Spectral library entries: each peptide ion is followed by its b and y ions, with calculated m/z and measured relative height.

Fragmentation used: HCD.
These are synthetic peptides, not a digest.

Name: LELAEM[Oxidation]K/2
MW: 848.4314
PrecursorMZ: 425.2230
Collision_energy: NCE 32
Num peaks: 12
147.11 7 y_1
243.13 96 b_2
247.62 1 y_4^2+
294.15 55 y_2
304.16 3 y_5^2+
356.22 4 b_3
423.19 18 y_3
427.26 1 b_4
494.23 55 y_4
607.31 100 y_5
703.33 1 b_6
736.35 34 y_6

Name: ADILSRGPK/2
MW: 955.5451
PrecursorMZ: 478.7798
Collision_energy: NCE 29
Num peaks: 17
147.11 2 y_1
187.07 18 b_2
244.17 4 y_2
300.16 29 b_3
301.19 6 y_3
329.21 12 y_6^2+
385.75 80 y_7^2+
413.24 2 b_4
443.26 32 y_8^2+
457.29 6 y_4
500.27 1 b_5
544.32 77 y_5
656.37 4 b_6
657.40 100 y_6
713.39 8 b_7
770.49 27 y_7
885.52 8 y_8

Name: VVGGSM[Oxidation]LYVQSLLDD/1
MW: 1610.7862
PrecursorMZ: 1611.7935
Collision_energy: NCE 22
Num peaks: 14
660.34 18 b_7
690.33 10 y_6
789.40 13 y_7
823.40 61 b_8
922.47 100 b_9
952.46 18 y_8
1050.53 78 b_10
1065.55 9 y_9
1137.56 36 b_11
1212.58 7 y_10
1250.64 74 b_12
1363.73 77 b_13
1413.66 32 y_13
1478.76 48 b_14

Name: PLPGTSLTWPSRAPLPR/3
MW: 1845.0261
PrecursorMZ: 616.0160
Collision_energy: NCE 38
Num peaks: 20
175.12 24 y_1
211.14 17 b_2
272.17 7 y_2
447.27 11 y_8^2+
482.31 5 y_4
540.31 16 y_9^2+
553.35 8 y_5
590.83 19 y_10^2+
647.37 12 y_11^2+
690.89 20 y_12^2+
731.40 1 b_14^2+
741.41 21 y_13^2+
769.93 64 y_14^2+
787.94 2 b_15^2+
818.45 100 y_15^2+
874.99 4 y_16^2+
893.53 6 y_8
1050.56 5 b_10
1079.61 2 y_9
1364.73 3 b_13

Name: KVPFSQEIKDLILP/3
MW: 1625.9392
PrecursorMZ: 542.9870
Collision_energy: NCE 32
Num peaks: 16
116.07 100 y_1
228.17 11 b_2
229.15 13 y_2
325.22 1 b_3
472.29 2 b_4
559.32 1 b_5
586.82 8 b_10^2+
643.36 15 b_11^2+
687.38 1 b_6
699.90 8 b_12^2+
756.45 2 b_13^2+
816.43 2 b_7
929.51 6 b_8
1057.60 2 b_9
1172.63 5 b_10
1285.72 2 b_11

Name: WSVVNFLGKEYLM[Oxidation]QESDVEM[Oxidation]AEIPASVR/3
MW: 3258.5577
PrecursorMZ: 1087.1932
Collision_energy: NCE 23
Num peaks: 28
175.12 6 y_1
274.12 2 b_2
361.22 5 y_3
373.19 3 b_3
472.26 4 b_4
529.31 100 y_5
559.78 3 y_10^2+
642.39 15 y_6
733.37 2 b_6
771.44 11 y_7
792.40 2 b_13^2+
838.89 2 y_15^2+
842.47 12 y_8
846.45 4 b_7
920.95 5 b_15^2+
989.51 8 y_9
1021.98 6 b_17^2+
1071.51 5 b_18^2+
1118.55 17 y_10
1136.04 2 b_19^2+
1207.56 4 y_21^2+
1217.62 4 y_11
1309.59 5 b_22^2+
1323.67 5 b_11
1332.65 3 y_12
1366.14 4 b_23^2+
1419.68 7 y_13
1436.76 4 b_12

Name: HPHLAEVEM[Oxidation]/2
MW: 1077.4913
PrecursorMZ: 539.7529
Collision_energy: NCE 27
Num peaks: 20
166.05 100 y_1
235.12 25 b_2
278.65 1 b_5^2+
295.10 32 y_2
343.17 12 b_6^2+
372.18 3 b_3
392.71 13 b_7^2+
394.16 12 y_3
457.23 23 b_8^2+
471.22 1 y_8^2+
485.26 7 b_4
523.21 2 y_4
556.30 9 b_5
594.24 2 y_5
685.34 32 b_6
707.33 1 y_6
784.41 50 b_7
844.39 8 y_7
913.45 51 b_8
941.44 7 y_8

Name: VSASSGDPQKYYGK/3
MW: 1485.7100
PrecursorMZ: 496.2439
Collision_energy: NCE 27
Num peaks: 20
147.11 6 y_1
187.11 17 b_2
204.13 8 y_2
367.20 4 y_3
442.24 21 y_7^2+
479.24 1 b_10^2+
528.26 5 y_9^2+
530.26 5 y_4
604.26 3 b_7
615.29 50 y_11^2+
642.30 3 b_12^2+
650.81 69 y_12^2+
658.36 3 y_5
694.33 100 y_13^2+
786.41 1 y_6
883.47 17 y_7
998.49 1 y_8
1055.52 3 y_9
1142.55 2 y_10
1229.58 1 y_11

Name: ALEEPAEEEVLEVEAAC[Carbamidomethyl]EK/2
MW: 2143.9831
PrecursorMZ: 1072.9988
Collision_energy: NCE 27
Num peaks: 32
147.11 2 y_1
185.13 25 b_2
276.16 3 y_2
314.17 22 b_3
436.19 14 y_3
443.21 17 b_4
507.22 11 y_4
540.27 3 b_5
578.26 17 y_5
611.30 6 b_6
707.30 25 y_6
740.35 9 b_7
806.37 27 y_7
851.90 100 y_15^2+
869.39 7 b_8
916.42 11 y_16^2+
935.41 30 y_8
980.94 2 y_17^2+
998.43 6 b_9
1048.50 44 y_9
1097.50 11 b_10
1147.57 23 y_10
1210.58 5 b_11
1276.61 20 y_11
1339.63 6 b_12
1405.65 26 y_12
1438.69 4 b_13
1534.69 14 y_13
1605.73 10 y_14
1702.78 66 y_15
1831.83 5 y_16
1960.87 2 y_17

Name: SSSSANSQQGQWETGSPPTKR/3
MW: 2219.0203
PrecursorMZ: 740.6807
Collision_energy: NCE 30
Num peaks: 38
175.07 56 b_2
175.12 23 y_1
262.10 6 b_3
299.69 30 y_5^2+
303.21 4 y_2
343.20 4 y_6^2+
349.14 4 b_4
371.71 5 y_7^2+
404.26 2 y_3
420.17 9 b_5
422.24 17 y_8^2+
486.76 7 y_9^2+
501.31 18 y_4
534.22 5 b_6
579.80 18 y_10^2+
598.37 100 y_5
621.25 4 b_7
643.83 4 y_11^2+
672.34 45 y_12^2+
685.40 16 y_6
736.37 35 y_13^2+
742.42 59 y_7
749.31 3 b_8
800.40 27 y_14^2+
843.47 66 y_8
843.91 77 y_15^2+
877.36 4 b_9
900.93 92 y_16^2+
936.45 47 y_17^2+
972.51 38 y_9
979.97 41 y_18^2+
1023.49 43 y_19^2+
1062.44 5 b_11
1067.00 2 y_20^2+
1158.59 27 y_10
1286.65 4 y_11
1343.67 15 y_12
1471.73 5 y_13

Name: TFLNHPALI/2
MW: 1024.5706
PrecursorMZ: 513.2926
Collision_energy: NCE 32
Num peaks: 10
132.10 100 y_1
245.19 15 y_2
249.12 26 b_2
413.28 31 y_4
476.25 10 b_4
613.31 14 b_5
664.38 12 y_6
777.46 44 y_7
781.40 19 b_7
894.48 20 b_8

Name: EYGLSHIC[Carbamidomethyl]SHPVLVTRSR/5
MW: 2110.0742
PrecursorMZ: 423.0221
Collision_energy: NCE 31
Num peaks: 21
175.12 8 y_1
262.15 3 y_2
309.69 2 y_5^2+
309.86 20 y_8^3+
355.55 2 y_9^3+
366.23 19 y_6^2+
415.76 23 y_7^2+
437.90 7 y_11^3+
464.29 100 y_8^2+
475.60 9 y_12^3+
519.30 3 y_4
521.28 15 y_13^3+
532.82 6 y_9^2+
550.29 16 y_14^3+
576.34 14 y_10^2+
618.37 4 y_5
656.35 33 y_11^2+
712.89 25 y_12^2+
731.45 5 y_6
830.52 2 y_7
927.57 4 y_8

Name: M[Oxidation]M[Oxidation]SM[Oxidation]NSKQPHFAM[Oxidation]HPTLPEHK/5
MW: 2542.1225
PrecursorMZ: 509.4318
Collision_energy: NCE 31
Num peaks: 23
147.11 23 y_1
255.64 5 y_4^2+
274.49 2 y_7^3+
284.17 31 y_2
295.08 6 b_2
382.11 3 b_3
407.50 3 b_10^3+
411.23 71 y_7^2+
413.21 3 y_3
441.89 2 y_11^3+
510.27 100 y_4
519.93 3 y_13^3+
529.21 4 b_13^3+
553.28 3 y_9^2+
574.90 4 b_14^3+
588.80 7 y_10^2+
610.75 3 b_10^2+
623.35 18 y_5
634.32 4 y_16^3+
662.33 14 y_11^2+
724.40 12 y_6
793.32 5 b_13^2+
821.45 8 y_7

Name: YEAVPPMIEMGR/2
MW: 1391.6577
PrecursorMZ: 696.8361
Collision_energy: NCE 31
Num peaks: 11
175.12 7 y_1
293.11 36 b_2
363.18 3 y_3
364.15 53 b_3
417.20 9 y_7^2+
465.73 40 y_8^2+
736.35 2 y_6
833.40 8 y_7
930.45 100 y_8
1029.52 3 y_9
1100.56 8 y_10